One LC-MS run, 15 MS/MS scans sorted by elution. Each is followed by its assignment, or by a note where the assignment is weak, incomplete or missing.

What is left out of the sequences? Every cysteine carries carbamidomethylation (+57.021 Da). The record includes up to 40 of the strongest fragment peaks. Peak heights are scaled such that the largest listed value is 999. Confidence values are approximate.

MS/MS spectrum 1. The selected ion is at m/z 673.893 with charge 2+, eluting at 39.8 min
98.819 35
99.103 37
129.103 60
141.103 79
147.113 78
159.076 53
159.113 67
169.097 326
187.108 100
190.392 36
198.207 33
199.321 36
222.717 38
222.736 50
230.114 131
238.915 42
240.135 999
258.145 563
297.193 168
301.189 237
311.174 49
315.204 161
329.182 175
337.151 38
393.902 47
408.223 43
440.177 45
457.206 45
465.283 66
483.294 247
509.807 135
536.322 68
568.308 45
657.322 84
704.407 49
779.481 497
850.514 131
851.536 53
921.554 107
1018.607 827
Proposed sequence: VSAAPAAPAKPAPAK - 99%
Interpreted peaks: 129.10 = y1-18, 147.11 = y1, 159.08 = internal SA, 159.11 = a2, 169.10 = b2-18, 187.11 = b2, 230.11 = internal SAA, 240.14 = b3-18, 258.15 = b3, 297.19 = y3-18, 301.19 = a4, 311.17 = b4-18, 315.20 = y3, 329.18 = b4, 408.22 = b5-18, 465.28 = internal PAKPA, 483.29 = y5, 509.81 = y11^2, 536.32 = internal PAAPAK, 568.31 = b7, 779.48 = y8, 850.51 = y9, 921.55 = y10, 1018.61 = y11

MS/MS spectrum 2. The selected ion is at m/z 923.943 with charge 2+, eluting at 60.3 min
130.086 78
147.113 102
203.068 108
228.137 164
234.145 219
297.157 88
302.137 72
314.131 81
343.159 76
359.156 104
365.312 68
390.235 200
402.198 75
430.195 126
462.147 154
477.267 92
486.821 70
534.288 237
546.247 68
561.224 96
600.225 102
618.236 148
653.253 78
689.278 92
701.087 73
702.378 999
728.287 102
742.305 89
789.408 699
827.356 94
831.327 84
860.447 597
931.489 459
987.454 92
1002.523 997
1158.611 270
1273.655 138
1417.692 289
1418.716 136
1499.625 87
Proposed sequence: AGVN[+0.9840]SGSDGVAAASPAGSGVSK - 98%
Interpreted peaks: 130.09 = y1-17, 147.11 = y1, 203.07 = internal N[+0.9840]S, 228.14 = b3, 234.15 = y2, 302.14 = internal VN[+0.9840]S, 343.16 = b4, 359.16 = internal GVN[+0.9840]S, 390.24 = y4, 402.20 = a5, 430.20 = b5, 477.27 = y5, 534.29 = y6, 689.28 = b8, 702.38 = y8, 728.29 = b9-18, 789.41 = y9, 827.36 = b10-18, 860.45 = y10, 931.49 = y11, 1002.52 = y12, 1158.61 = y14, 1417.69 = y17

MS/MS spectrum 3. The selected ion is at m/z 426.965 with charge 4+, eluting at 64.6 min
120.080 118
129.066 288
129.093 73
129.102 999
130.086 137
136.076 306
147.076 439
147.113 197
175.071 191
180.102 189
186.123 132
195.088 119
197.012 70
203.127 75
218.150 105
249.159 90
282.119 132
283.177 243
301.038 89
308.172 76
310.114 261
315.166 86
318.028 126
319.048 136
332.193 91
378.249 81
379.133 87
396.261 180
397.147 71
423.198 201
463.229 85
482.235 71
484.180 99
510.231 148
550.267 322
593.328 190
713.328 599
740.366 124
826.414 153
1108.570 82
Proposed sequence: SSN[+0.9840]GHLPGKIYSMNAK - 90%
Interpreted peaks: 129.10 = y1-18, 130.09 = y1-17, 136.08 = imm(Y), 147.08 = a2, 147.11 = y1, 175.07 = b2, 218.15 = y2, 283.18 = internal PGK, 308.17 = internal GHL, 310.11 = internal N[+0.9840]GH, 315.17 = y3-17, 332.19 = y3, 396.26 = internal LPGK, 397.15 = internal SN[+0.9840]GH, 423.20 = internal N[+0.9840]GHL, 463.23 = y4, 484.18 = b5, 550.27 = y5, 713.33 = y6, 826.41 = y7

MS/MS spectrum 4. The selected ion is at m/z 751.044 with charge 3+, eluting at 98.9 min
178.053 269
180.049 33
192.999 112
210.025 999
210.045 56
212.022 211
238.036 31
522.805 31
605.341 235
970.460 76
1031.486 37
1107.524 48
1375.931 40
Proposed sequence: NGHRVTHDLIHSYDPYIGR via the M+1 peak - 55% or something unlisted - 45%
Interpreted peaks: 605.34 = y5, 970.46 = y8, 1107.52 = y9

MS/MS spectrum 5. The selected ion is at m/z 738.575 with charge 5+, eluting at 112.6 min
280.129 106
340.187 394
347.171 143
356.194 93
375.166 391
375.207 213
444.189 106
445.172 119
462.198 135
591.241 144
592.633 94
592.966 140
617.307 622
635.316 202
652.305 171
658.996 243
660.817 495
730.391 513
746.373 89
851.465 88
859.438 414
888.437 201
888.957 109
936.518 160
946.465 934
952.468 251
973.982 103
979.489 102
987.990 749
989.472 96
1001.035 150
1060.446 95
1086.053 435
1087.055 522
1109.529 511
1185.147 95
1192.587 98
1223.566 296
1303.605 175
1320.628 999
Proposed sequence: VVPELPEKYRPHQN[+0.9840]GIDQAPVPNYSEINQMPK - 85% or something unlisted - 15%
Interpreted peaks: 340.19 = internal PEL, 356.19 = internal INQ, 375.17 = internal PNY, 375.21 = y3, 462.20 = internal PNYS, 591.24 = internal PNYSE, 617.31 = y5, 652.31 = y11-17^2, 660.82 = y11^2, 730.39 = y6, 859.44 = y7, 946.47 = y8, 1087.06 = b19^2, 1109.53 = y9, 1223.57 = y10, 1303.61 = y11-17, 1320.63 = y11

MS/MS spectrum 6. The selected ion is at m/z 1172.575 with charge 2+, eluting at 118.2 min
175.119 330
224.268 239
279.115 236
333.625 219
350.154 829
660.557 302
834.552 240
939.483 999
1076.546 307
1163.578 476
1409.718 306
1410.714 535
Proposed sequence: MFALEDGGIFVSHPSHAQIMR via the M+1 peak - 90%
Interpreted peaks: 175.12 = y1, 279.12 = b2, 350.15 = b3, 939.48 = y8, 1076.55 = y9, 1163.58 = y10, 1409.72 = y12, 1410.71 = y12 isotope

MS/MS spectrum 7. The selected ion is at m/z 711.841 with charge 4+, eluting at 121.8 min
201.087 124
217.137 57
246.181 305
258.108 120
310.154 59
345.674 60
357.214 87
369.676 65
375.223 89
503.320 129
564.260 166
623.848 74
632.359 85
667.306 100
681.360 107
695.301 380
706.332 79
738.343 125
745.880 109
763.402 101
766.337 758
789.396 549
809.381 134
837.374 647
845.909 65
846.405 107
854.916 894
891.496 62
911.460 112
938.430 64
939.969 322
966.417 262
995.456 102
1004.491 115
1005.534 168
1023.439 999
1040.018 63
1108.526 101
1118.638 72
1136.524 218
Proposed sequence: AIN[+0.9840]MSELERLIADHNIWGTWCDAK - 30% or AINMSELERLIADHN[+0.9840]IWGTWCDAK - 25% or something unlisted - 45%
Interpreted peaks for the leading candidate: 789.40 = b14-17^2, 845.91 = b15-18^2, 846.41 = b15-17^2, 854.92 = b15^2, 911.46 = b16^2, 1004.49 = b17^2, 1023.44 = y8, 1136.52 = y9

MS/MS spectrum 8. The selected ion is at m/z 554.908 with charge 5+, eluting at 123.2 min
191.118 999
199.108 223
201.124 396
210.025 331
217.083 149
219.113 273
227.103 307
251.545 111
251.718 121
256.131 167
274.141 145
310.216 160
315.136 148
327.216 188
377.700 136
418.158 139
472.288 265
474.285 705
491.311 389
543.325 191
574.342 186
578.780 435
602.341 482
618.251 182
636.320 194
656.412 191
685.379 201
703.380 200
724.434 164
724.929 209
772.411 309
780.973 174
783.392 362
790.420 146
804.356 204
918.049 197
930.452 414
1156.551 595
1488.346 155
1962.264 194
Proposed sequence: AFGSDTGVSLSSVIAEKRGHLLAPLSR via the M+2 peak - 60% or something unlisted - 40%
Interpreted peaks: 191.12 = a2, 219.11 = b2, 256.13 = internal SSV-18, 274.14 = internal SSV, 472.29 = y4, 543.33 = y5, 618.25 = b7-18, 656.41 = y6, 724.43 = y13^2, 780.97 = y14^2, 804.36 = b9-18

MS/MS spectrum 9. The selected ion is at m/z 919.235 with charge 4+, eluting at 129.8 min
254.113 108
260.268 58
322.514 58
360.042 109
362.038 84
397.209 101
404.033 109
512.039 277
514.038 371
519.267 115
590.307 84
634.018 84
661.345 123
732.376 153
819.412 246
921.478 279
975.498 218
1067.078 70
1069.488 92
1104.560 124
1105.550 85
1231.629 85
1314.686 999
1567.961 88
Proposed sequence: LGPSSHASALPAAAKVPVMNASTTVPIEGVSAAASWAR via the M+1 peak - 85% or something unlisted - 15%
Interpreted peaks: 397.21 = internal PIEG, 519.27 = y4, 590.31 = y5, 634.02 = b20^3, 661.35 = y6, 732.38 = y7, 819.41 = y8, 921.48 = b10, 975.50 = y10, 1104.56 = y11, 1231.63 = b14, 1314.69 = y13

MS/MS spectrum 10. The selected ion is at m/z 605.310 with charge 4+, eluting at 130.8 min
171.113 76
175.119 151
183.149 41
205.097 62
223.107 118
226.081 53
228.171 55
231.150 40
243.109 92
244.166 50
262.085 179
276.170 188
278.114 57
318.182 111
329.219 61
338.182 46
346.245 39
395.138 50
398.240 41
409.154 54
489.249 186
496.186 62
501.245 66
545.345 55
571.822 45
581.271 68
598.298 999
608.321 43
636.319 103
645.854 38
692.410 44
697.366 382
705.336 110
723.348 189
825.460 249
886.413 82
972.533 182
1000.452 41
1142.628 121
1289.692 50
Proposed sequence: KVTCFSYNQFGLFKVPYYR via the M+1 peak - 99%
Interpreted peaks: 171.11 = internal GL, 175.12 = y1, 205.10 = internal FG, 228.17 = b2, 243.11 = internal NQ, 262.09 = internal TC, 276.17 = internal FK, 278.11 = internal YN, 318.18 = internal FGL, 329.22 = b3, 338.18 = y2, 395.14 = internal CFS, 409.15 = internal TCF, 489.25 = b4, 496.19 = internal TCFS, 501.25 = y3, 571.82 = y9^2, 581.27 = y4-17, 598.30 = y4, 608.32 = a5, 636.32 = b5, 697.37 = y5, 705.34 = b6-18, 723.35 = b6, 825.46 = y6, 886.41 = b7, 972.53 = y7, 1000.45 = b8, 1142.63 = y9, 1289.69 = y10

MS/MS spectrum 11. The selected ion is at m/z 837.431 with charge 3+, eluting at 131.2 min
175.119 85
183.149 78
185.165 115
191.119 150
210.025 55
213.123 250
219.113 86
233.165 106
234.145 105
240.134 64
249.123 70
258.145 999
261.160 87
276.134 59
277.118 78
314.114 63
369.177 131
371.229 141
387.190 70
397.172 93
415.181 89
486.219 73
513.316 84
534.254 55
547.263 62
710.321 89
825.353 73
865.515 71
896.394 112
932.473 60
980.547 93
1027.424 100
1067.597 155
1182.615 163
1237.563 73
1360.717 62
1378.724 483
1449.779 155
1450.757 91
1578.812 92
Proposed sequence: SAVIFEN[+0.9840]GIEAPVSDDYLNKLSK - 60% or SAVIFENGIEAPVSDDYLNKLSK via the M+1 peak - 25%
Interpreted peaks for the leading candidate: 233.17 = internal IF-28, 234.15 = y2, 240.13 = b3-18, 249.12 = internal FE-28, 258.15 = b3, 261.16 = internal IF, 277.12 = internal FE, 371.23 = b4, 415.18 = internal EN[+0.9840]GI, 865.52 = y7, 932.47 = b9, 980.55 = y8, 1360.72 = y12-18, 1378.72 = y12, 1578.81 = y14

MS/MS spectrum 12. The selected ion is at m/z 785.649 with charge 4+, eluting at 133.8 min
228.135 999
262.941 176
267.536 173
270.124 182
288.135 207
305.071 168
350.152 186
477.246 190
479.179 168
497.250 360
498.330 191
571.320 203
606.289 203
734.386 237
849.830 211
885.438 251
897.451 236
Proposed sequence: NIWTIEQVAALDSDTVDELKYKEGCLK via the M+1 peak - 60% or something unlisted - 40%
Interpreted peaks: 228.14 = b2, 270.12 = internal WT-18, 288.14 = internal WT, 477.25 = y4, 497.25 = b4-18, 606.29 = y5, 734.39 = y6, 885.44 = b7, 897.45 = y7

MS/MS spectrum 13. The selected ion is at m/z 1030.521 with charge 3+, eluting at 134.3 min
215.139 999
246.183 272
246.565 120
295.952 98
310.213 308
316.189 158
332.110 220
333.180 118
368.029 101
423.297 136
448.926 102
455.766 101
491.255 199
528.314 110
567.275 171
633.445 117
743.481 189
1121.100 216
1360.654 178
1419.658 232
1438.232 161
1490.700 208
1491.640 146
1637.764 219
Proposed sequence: TLTDDTNSPWLELLKEDEEDRVLEVK via the M+2 peak - 60% or something unlisted - 40%
Interpreted peaks: 215.14 = b2, 246.18 = y2, 316.19 = b3, 332.11 = internal TDD, 743.48 = y6, 1360.65 = y11

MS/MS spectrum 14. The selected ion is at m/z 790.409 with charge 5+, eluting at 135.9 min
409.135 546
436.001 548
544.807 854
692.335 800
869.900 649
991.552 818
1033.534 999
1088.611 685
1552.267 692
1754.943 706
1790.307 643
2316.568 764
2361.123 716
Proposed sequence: AAASPLPEGPAAPPEVYMPFHPFVGMPVPPGVQTPPAPK via the M+2 peak - 60% or something unlisted - 40%
Interpreted peaks: 544.81 = y11^2, 991.55 = y10, 1033.53 = b12, 1088.61 = y11

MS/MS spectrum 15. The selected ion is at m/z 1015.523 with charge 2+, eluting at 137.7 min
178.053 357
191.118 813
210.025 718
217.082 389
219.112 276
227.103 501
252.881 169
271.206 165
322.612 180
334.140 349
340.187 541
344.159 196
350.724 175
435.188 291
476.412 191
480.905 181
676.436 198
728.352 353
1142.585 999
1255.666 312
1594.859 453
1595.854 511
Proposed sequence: AFDTPELIGMLLHDETVK via the M+1 peak - 90%
Interpreted peaks: 191.12 = a2, 217.08 = internal DT, 219.11 = b2, 227.10 = internal PE, 334.14 = b3, 340.19 = internal PEL, 435.19 = b4, 728.35 = y6, 1142.59 = y10, 1255.67 = y11, 1594.86 = y14, 1595.85 = y14 isotope

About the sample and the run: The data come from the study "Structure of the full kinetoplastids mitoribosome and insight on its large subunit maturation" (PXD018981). Organisms in this study: Leishmania tarentolae and Trypanosoma cruzi cruzi. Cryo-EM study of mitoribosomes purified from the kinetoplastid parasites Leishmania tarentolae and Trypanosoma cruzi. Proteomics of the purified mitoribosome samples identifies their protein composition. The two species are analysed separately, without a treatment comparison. Digestion: trypsin. MS/MS acquired on Q Exactive.